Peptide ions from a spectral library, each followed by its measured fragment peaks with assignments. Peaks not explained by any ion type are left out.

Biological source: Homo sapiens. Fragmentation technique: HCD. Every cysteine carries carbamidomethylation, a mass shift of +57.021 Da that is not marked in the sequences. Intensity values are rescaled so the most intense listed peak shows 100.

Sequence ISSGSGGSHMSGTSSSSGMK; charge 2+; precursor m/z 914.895
129.102  13.2 y(1)-H2O
130.086  18.5 y(1)-NH3
147.113  26.4 y(1)
278.153  16.5 y(2)
335.174  24.2 y(3)
422.207  21.0 y(4)
509.238  21.6 y(5)
683.301  15.7 y(7)
699.291  18.4 y(15)²⁺
752.336  21.7 b(9)-H2O
770.337  22.7 b(9)
771.326  29.1 y(17)²⁺
805.832  19.3 y(18)-H2O²⁺
814.836  60.1 y(18)²⁺
815.334  71.6 y(18)²⁺ M+1
841.374  22.4 y(9)
858.357  27.9 y(19)²⁺
901.391  19.2 b(10)
905.891  64.2 precursor-H2O²⁺
906.385  96.0 precursor-NH3²⁺
928.411  100.0 y(10)
1059.440  62.6 y(11)
1196.503  23.1 y(12)
1283.541  15.8 y(13)
1340.561  17.0 y(14)
Confidence: near certain